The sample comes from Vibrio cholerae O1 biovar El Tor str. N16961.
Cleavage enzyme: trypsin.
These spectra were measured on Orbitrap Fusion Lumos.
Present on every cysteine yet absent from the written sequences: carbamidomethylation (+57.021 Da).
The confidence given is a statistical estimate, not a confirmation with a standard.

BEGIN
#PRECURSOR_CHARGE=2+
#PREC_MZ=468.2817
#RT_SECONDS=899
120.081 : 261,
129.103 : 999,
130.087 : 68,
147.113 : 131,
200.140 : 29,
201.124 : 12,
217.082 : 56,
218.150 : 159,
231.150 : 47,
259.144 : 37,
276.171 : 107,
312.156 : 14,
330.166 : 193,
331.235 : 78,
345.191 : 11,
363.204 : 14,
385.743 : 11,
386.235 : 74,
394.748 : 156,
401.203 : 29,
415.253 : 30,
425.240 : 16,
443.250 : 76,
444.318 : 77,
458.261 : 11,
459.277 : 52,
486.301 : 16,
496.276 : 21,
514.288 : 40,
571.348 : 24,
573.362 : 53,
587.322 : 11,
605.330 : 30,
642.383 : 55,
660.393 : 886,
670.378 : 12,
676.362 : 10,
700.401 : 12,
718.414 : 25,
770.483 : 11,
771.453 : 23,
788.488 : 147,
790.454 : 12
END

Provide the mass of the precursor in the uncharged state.
From (m/z − 1.00728) × 2 we get 934.549 Da.

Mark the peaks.
147.113	y1 +K
218.150	y2 +A
331.235	y3 +L
444.318	y4 +L
573.362	y5 +E
660.393	y6 +S
788.488	y7 +K
394.748	y7++
276.171	b2 +FK
363.204	b3 +S
605.330	b5 +EL
718.414	b6 +L
129.103	y1-H2O
130.087	y1-NH3
200.140	y2-H2O
201.124	y2-NH3
642.383	y6-H2O
770.483	y7-H2O
385.743	y7-H2O++
386.235	y7-NH3++
259.144	b2-NH3
345.191	b3-H2O
587.322	b5-H2O
700.401	b6-H2O
459.277	prec-H2O++
217.082	int SE
312.156	int SEL-H2O
330.166	int SEL
443.250	int SELL
458.261	int KSEL
120.081	immonium F

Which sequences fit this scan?
FKSELLAK, 99%

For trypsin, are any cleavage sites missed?
The count is 1, after K2.

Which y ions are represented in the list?
y1, y2, y3, y4, y5, y6 and y7.

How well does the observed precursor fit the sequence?
The theoretical m/z is 468.2817, which gives an error of +0.1 ppm.